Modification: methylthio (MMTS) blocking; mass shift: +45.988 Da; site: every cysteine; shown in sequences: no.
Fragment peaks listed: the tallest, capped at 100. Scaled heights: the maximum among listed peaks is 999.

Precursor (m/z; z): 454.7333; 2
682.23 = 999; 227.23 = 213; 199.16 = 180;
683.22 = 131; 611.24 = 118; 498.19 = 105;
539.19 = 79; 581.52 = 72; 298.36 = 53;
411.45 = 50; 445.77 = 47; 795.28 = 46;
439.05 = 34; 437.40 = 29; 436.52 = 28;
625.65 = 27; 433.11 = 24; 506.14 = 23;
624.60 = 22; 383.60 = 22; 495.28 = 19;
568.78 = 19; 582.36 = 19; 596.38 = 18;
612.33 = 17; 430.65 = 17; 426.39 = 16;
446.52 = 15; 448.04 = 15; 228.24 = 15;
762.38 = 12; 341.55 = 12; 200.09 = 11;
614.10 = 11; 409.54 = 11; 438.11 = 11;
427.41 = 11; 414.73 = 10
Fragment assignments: y4 498.19, y5 611.24, y6 682.23, y7 795.28, b2 227.23, b3 298.36, b4 411.45, a2 199.16, precursor-18(2+) 445.77, y5 iso1 612.33, y6 iso1 683.22
Peptide: LLALSCDK
Match probability: 0.99
Modified residues: only the fixed ones; Formula: C38H69N9O12S2; Bond coverage: 4 of 7; Neutral mass: 907.452 Da; Residues whose order the peaks leave open: S5-K8

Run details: Sample: Bemisia tabaci. Whole-body proteomes of nine laboratory-reared whitefly populations from two cryptic species (MEAM1 and MED) differing in their ability to transmit Tomato yellow leaf curl virus were compared. The aim was to find insect and bacterial symbiont proteins associated with efficient virus transmission, with three biological and three technical replicates per population. Recorded for this sample: material: whole adult insects; medium: cotton seedlings. The enzyme used for digestion was trypsin. Recorded on LTQ Orbitrap Velos. Expect fragment mass errors of up to 0.5 m/z.